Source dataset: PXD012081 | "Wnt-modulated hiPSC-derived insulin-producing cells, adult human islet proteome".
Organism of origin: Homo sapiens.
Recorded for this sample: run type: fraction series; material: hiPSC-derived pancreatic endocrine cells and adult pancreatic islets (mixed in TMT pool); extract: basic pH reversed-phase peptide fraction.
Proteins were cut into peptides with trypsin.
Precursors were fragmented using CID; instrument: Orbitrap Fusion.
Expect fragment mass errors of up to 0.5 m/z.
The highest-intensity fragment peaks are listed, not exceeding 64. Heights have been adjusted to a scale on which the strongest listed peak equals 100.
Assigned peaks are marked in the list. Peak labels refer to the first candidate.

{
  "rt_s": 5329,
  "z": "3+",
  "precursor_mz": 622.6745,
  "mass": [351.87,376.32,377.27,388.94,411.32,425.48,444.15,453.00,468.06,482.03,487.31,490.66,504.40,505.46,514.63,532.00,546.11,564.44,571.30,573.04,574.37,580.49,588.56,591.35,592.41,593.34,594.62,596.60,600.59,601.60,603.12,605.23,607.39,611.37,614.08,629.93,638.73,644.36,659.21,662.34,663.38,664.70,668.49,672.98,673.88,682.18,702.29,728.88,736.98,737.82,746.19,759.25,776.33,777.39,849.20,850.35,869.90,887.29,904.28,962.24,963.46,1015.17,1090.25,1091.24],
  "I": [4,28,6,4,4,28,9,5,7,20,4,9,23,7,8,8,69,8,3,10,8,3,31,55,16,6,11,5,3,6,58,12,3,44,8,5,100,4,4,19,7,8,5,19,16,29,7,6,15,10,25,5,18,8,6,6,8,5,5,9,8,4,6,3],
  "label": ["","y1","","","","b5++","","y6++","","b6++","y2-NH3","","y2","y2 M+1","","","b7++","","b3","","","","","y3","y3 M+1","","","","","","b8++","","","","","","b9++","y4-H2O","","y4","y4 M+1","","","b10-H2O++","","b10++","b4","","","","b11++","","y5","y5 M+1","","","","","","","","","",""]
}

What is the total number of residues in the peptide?
Peptide length = 12 residues.

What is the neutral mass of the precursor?
Neutral mass: 1865.002 Da; formula: (m/z − 1.00728) × 3.

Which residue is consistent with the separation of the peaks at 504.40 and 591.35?
Measured gap 86.95 versus residue mass 87.03: a match to serine (S).

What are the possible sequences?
{"[+229.1629]-FHGMFLQNASQK[+229.1629]": "secure"}